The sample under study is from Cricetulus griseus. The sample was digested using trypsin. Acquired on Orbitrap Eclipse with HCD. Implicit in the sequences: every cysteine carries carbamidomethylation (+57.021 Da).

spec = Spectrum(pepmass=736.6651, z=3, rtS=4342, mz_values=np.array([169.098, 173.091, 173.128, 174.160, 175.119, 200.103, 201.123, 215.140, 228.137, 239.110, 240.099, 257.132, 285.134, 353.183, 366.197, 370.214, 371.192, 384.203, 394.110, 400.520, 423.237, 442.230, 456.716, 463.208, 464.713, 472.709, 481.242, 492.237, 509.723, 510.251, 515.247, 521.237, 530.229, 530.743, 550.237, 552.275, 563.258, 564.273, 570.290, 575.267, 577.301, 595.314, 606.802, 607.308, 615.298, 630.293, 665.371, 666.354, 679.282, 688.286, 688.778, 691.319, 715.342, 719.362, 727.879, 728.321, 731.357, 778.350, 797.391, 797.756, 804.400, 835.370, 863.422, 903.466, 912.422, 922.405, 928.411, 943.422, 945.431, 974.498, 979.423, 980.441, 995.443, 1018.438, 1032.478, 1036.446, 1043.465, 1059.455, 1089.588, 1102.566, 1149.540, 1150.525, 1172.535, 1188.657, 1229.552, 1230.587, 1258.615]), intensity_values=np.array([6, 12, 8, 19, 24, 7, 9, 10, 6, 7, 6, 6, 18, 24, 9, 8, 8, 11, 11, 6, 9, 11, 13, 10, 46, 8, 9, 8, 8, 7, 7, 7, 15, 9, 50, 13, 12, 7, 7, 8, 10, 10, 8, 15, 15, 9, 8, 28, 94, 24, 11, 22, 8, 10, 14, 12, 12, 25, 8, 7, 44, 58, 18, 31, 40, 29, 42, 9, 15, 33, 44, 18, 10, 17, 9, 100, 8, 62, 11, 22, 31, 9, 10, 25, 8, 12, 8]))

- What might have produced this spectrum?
  1. TAIHTAAMDM[+15.9949]LGGSGVESQCR | 85%
2. TAIHTAAM[+15.9949]DMLGGSGVESQCR | 10%
Same sequence; the site is what is uncertain.

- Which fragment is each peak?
  173.091 b2+, 175.119 y1+, 394.110 internal MDM[+15.9949], 423.237 b4+, 456.716 b9++, 463.208 y3+, 509.723 y10-H2O++, 530.229 b10++, 550.237 y4+, 575.267 y11++, 577.301 b6-H2O+, 595.314 b6+, 666.354 b7+, 679.282 y5+, 778.350 y6+, 797.391 b8+, 835.370 y7+, 912.422 b9+, 922.405 y8+, 928.411 b19-H2O++, 979.423 y9+, 1018.438 y19++, 1036.446 y10+, 1059.455 b10+, 1149.540 y11+, 1172.535 b11+, 1229.552 b12+

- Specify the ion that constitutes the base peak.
  The annotation at m/z 1036.446 is y10+, which stands for the last 10 residues (GGSGVESQCR), charge 1+.

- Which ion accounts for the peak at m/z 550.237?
  At m/z 550.237: y4+, corresponding to the last 4 residues (SQCR), charge 1+.